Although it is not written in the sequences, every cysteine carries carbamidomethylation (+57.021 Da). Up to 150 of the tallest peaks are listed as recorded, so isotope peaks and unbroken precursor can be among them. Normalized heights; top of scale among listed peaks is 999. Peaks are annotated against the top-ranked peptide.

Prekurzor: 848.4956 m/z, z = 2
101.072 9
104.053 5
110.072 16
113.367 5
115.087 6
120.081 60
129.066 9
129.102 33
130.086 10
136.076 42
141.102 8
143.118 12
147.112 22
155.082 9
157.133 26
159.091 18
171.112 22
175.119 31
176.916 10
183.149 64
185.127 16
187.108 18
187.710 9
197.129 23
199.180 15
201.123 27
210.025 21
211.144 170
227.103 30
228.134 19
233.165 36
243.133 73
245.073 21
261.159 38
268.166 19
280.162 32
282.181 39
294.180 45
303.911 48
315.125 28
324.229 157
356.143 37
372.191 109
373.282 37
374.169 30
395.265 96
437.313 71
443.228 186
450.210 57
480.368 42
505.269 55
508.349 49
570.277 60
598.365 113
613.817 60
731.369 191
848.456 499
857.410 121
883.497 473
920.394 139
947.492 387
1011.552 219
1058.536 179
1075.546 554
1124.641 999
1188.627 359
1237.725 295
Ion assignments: y1 175.119 | y4 450.210 | y9 947.492 | y10 1075.546 | y11 1188.627 | b2 185.127 | b3 282.181 | b4 395.265 | b5 508.349 | y6-CH4SO 598.365 | y9-CH4SO 883.497 | y10-CH4SO 1011.552 | y10-NH3 1058.536 | y11-CH4SO 1124.641 | y12-CH4SO 1237.725 | a2 157.133 | int. IPL 324.229 | Imm-Q 101.072 | Imm-M 104.053
Rank 1: AIPLILQGLDLVGM(+15.99)AR
P(correct): 0.99
Formula: C76H134N20O21S; Calculated monoisotopic mass: 1694.9753 Da; Bond coverage: 8 of 15; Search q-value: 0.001; Protein match: RNA helicase (PPAR00522_LOCUS460, A0A7S0Y9D1); Protein positions: 77-92; Stretches of unproven order: A1-I2, G8-V12, G13-A15

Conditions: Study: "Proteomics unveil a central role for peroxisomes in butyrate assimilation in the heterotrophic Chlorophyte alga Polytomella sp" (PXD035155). The sample was obtained from Polytomella sp. SAG 198.80. Conditions of this sample: strain: SAG 198.80; material: cells; medium: HAP medium with acetate (1 gC/L); time: exponential growth phase. Protein cleavage by trypsin. Note that the instrument was Q Exactive HF.